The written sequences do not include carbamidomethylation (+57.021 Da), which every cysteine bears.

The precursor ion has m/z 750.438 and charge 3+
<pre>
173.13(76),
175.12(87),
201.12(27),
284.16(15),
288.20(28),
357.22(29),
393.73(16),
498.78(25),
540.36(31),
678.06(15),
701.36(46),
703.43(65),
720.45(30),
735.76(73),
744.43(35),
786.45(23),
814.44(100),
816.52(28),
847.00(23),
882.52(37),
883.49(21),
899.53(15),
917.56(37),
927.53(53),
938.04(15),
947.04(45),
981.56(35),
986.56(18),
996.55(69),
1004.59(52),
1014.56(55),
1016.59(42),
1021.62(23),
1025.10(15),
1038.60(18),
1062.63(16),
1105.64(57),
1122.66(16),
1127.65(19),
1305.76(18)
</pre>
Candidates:
#1 TVREASGLLSLTSTLYLRLR - near certain, 99%
Formula: C99H173N29O30
Calculated mass: 2248.2903 Da
Explained intensity: 88%
Backbone bonds with an ion: 13 of 19
From protein: Basal cell adhesion molecule (BCAM, P50895)
Location: 208-227
Assigned peaks: 173.13: a2, 175.12: y1, 201.12: b2, 288.20: y2, 357.22: b3, 498.78: b10-H2O²⁺, 540.36: y4-NH3, 701.36: b7, 703.43: y5-NH3, 720.45: y5, 744.43: prec-H2O³⁺, 786.45: a8, 814.44: b8, 816.52: y6-NH3, 847.00: y15²⁺, 882.52: y16²⁺, 899.53: a9, 917.56: y7-NH3, 927.53: b9, 938.04: y17-H2O²⁺, 947.04: y17²⁺, 981.56: b18²⁺, 986.56: a10, 996.55: b10-H2O, 1004.59: y8-NH3, 1014.56: b10, 1016.59: y18-NH3²⁺, 1021.62: y8, 1025.10: y18²⁺, 1105.64: y9-NH3, 1122.66: y9, 1127.65: b11, 1305.76: y11-NH3

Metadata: Origin (species): Homo sapiens. Protein cleavage by trypsin. Fragmentation: HCD.